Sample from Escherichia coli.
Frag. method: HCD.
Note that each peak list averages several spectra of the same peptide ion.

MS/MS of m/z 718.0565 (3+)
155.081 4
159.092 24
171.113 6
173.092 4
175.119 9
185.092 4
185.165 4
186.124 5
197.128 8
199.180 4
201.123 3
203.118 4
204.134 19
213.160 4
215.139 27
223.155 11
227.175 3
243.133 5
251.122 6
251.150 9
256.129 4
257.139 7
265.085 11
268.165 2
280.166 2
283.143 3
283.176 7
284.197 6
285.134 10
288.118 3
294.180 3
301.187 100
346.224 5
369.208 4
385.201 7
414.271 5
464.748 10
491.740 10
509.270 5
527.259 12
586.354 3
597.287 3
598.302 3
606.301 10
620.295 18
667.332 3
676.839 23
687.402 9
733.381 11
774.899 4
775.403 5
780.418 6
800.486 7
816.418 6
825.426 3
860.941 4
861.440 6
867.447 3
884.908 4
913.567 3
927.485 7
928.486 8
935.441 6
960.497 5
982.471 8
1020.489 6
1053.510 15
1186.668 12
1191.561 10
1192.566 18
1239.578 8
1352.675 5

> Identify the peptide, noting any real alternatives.
HFIRTPDDAWLLTTAIPGK
Reliability: secure

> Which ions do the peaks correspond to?
204.134 → y2 +GK
301.187 → y3 +P
414.271 → y4 +I
586.354 → y6 +TA
687.402 → y7 +T
800.486 → y8 +L
913.567 → y9 +L
285.134 → b2 +HF
867.447 → b7
982.471 → b8 +D
491.740 → b8^2
1053.510 → b9 +A
527.259 → b9^2
1239.578 → b10 +W
620.295 → b10^2
1352.675 → b11 +L
676.839 → b11^2
733.381 → b12^2 +L
186.124 → y2-H2O
283.176 → y3-H2O
774.899 → b13-H2O^2
825.426 → b14-H2O^2
860.941 → b15-H2O^2
861.440 → b15-NH3^2
257.139 → a2
155.081 → int. PG
173.092 → int. TA
197.128 → int. LT-H2O
199.180 → int. LL-CO
215.139 → int. LT
227.175 → int. LL
268.165 → int. IPG
159.092 → immonium W
775.403 → b13-H2O^2 13C

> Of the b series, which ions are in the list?
b2, b7, b8, b9, b10, b11 and b12.